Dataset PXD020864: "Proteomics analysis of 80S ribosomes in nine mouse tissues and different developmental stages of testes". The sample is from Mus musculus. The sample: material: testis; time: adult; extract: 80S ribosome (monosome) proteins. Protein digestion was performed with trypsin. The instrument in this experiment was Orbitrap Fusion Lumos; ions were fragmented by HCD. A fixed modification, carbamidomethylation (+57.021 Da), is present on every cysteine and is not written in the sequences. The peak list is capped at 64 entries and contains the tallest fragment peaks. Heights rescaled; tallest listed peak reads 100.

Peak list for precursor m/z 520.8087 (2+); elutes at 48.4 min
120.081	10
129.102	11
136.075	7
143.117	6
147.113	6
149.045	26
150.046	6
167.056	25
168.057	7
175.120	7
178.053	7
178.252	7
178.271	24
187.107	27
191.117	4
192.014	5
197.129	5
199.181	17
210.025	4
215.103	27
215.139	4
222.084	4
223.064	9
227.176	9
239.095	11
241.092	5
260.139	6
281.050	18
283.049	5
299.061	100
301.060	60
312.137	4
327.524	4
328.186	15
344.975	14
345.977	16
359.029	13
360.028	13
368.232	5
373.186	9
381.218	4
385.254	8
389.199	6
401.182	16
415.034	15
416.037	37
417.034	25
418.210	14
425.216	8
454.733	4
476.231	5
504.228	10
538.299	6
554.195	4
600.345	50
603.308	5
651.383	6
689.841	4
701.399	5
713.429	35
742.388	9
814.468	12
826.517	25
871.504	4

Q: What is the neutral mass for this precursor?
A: 1039.603 Da, i.e. (m/z − 1.00728) × 2.

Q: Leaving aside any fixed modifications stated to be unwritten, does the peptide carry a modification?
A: Modifications to report: none.

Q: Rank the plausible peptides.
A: DVLISQPLR
Probability correct: 98%

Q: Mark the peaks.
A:
* 600.345 = y5
* 713.429 = y6
* 215.103 = b2
* 187.107 = a2
* 826.517 = y7
* 328.186 = b3
* 385.254 = y3
* 175.120 = y1
* 368.232 = y3-NH3